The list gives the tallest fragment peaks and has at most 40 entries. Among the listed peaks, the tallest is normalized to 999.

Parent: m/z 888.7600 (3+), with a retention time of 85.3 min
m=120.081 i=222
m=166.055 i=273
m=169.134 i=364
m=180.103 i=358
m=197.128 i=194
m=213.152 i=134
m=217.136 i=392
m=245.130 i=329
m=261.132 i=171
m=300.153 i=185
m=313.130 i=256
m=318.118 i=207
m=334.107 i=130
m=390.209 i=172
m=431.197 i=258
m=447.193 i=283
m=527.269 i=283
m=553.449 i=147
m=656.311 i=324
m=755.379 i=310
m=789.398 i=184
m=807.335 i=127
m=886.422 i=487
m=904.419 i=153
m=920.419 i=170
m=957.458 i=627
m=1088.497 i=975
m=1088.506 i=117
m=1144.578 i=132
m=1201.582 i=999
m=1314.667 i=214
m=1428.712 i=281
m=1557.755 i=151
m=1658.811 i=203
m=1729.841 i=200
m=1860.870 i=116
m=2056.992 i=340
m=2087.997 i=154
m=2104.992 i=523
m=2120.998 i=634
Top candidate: IM(ox)GELPFMATENIIMAMVEHGASR
Assignment confidence: fair, 70%
Other contenders: IMGELPFM(ox)ATENIIMAMVEHGASR, speculative, 30%
Peak identities, taking the likeliest candidate:
1201.582 → y11
1088.497 → y10
2120.998 → b19-NH3
957.458 → y9
2104.992 → y19
886.422 → y8
217.136 → PF-CO internal
245.130 → PF internal
656.311 → y6
755.379 → y7
527.269 → y5
447.193 → b4
1428.712 → y13
431.197 → AMVE internal
120.081 → imm F
1314.667 → y12
1658.811 → y15
1729.841 → y16
197.128 → b2-CH4SO
390.209 → y4
1557.755 → y14
334.107 → M(ox)GE internal
1860.870 → y17

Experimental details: Proteins were cut into peptides with trypsin.